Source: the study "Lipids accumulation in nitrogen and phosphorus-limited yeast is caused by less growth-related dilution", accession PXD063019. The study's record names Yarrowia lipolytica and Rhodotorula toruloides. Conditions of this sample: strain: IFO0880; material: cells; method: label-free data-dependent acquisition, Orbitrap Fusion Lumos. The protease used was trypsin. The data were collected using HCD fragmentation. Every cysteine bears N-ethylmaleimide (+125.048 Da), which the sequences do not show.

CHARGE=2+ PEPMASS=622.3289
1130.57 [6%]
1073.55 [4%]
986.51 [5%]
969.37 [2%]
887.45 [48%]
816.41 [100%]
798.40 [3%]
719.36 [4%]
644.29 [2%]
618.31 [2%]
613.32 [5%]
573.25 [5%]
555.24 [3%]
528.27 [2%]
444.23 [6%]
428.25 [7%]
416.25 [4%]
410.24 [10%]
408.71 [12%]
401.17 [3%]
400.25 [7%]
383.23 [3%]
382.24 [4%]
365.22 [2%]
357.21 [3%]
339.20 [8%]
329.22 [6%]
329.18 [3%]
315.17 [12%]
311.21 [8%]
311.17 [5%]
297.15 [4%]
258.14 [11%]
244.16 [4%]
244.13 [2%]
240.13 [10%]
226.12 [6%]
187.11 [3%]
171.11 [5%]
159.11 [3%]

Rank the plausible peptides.
LGSVAPTSDTAPK
P(correct): 0.99
Other possibilities: none in contention

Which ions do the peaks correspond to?
159.11	int(SV-CO)
171.11	b2
187.11	int(SV)
226.12	int(GSV-H2O)
240.13	b3-H2O
244.13	int(GSV)
244.16	y2
258.14	b3
315.17	int(GSVA)
329.22	a4
339.20	b4-H2O
357.21	b4
400.25	a5
401.17	int(PTSD)
408.71	y8++
410.24	b5-H2O
416.25	y4
428.25	b5
444.23	y9++
528.27	y11-H2O++
573.25	int(PTSDTA)
613.32	precursor-H2O++
618.31	y6
719.36	y7
798.40	y8-H2O
816.41	y8
887.45	y9
986.51	y10
1073.55	y11
1130.57	y12